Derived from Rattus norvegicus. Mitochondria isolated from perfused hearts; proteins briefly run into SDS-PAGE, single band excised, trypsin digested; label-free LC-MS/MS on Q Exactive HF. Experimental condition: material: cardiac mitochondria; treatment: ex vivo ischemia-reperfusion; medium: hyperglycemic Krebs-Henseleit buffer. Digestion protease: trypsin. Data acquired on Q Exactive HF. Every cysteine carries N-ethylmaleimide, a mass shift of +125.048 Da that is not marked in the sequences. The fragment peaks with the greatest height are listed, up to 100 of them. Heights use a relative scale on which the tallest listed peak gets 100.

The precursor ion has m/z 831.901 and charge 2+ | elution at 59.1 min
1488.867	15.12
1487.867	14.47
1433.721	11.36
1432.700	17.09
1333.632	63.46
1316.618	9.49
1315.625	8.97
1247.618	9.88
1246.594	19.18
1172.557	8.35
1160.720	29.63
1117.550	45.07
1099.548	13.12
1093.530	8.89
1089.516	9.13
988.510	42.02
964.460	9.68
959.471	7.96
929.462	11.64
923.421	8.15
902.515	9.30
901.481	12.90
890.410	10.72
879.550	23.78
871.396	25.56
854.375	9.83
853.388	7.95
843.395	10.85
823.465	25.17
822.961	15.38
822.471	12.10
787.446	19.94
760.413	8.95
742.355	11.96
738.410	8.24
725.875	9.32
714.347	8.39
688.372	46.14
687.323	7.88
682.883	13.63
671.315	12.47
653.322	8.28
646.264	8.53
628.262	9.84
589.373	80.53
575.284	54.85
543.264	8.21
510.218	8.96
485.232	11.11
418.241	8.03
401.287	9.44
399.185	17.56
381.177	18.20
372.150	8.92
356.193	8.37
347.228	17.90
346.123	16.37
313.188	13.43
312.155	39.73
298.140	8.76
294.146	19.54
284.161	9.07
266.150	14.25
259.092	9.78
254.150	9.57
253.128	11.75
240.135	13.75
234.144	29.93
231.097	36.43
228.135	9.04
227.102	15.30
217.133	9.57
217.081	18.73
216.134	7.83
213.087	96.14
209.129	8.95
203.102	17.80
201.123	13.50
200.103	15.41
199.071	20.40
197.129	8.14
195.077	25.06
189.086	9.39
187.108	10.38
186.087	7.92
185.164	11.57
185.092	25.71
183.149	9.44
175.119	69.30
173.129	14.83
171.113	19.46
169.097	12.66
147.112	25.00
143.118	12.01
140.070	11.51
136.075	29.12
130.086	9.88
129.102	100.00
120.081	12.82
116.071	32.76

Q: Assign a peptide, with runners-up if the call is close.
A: ETVSEESNVLCLSK - firm, 99%

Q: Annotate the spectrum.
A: 129.102: y_1-H2O | 130.086: y_1-NH3 | 147.112: y_1 | 203.102: a_2 | 213.087: b_2-H2O | 216.134: y_2-H2O | 231.097: b_2 | 234.144: y_2 | 312.155: b_3-H2O | 346.123: int. SEE | 347.228: y_3 | 399.185: b_4-H2O | 575.284: y_4 | 688.372: y_5 | 901.481: y_7 | 988.510: y_8 | 1099.548: y_9-H2O | 1117.550: y_9 | 1246.594: y_10 | 1315.625: y_11-H2O | 1316.618: y_11-H2O M+1 | 1333.632: y_11 | 1432.700: y_12

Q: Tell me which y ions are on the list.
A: y1, y2, y3, y4, y5, y7, y8, y9, y10, y11 and y12.